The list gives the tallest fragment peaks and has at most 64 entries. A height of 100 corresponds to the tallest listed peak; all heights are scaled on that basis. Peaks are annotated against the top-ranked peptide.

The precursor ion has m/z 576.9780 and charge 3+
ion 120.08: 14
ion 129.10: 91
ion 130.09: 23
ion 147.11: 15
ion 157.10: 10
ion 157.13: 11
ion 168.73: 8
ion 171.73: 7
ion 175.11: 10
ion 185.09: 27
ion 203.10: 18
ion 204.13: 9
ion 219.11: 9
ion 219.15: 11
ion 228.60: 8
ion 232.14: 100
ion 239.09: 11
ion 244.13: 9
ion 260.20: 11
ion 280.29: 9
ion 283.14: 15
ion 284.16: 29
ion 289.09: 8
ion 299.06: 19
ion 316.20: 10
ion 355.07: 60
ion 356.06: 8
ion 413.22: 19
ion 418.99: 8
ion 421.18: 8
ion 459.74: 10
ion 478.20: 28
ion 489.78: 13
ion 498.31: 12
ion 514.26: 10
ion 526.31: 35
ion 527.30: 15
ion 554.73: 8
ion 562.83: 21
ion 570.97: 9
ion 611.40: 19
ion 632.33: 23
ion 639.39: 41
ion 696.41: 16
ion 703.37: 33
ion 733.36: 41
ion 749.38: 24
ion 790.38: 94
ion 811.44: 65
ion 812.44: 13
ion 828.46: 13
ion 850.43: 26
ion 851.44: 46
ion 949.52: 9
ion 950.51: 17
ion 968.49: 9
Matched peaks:
* 232.14 = y2
* 478.20 = y4
* 733.36 = y7
* 790.38 = y8
* 459.74 = y9++
* 413.22 = b3
* 526.31 = b4
* 639.39 = b5
* 696.41 = b6
* 811.44 = b7
* 527.30 = b10++
* 749.38 = b14++
* 489.78 = b9-H2O++
* 498.31 = a4
* 611.40 = a5
* 570.97 = parent-H2O+++
* 129.10 = internal GV-CO
* 157.10 = internal GV
* 244.13 = internal DK
Rank 1: RQQLLGDKGGVVMDGR (99%)
Mods: none; Theoretical neutral mass: 1727.9101 Da; Backbone bonds with an ion: 10 of 15; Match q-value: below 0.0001; Protein: Cytidylate kinase (cmk, A0ABM5LY80); Observed mass: 1727.912 Da; Order not fixed by the main ion series: R1-Q3, M13-D14, G15-R16

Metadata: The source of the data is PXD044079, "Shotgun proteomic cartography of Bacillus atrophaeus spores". The sample analysed here came from Bacillus atrophaeus ATCC 9372. Sample conditions: strain: ATCC 9372; material: spores; extract: SDS-PAGE single band, trypsin digest. Proteins were subjected to digestion with trypsin. The peptides were measured on Q Exactive HF.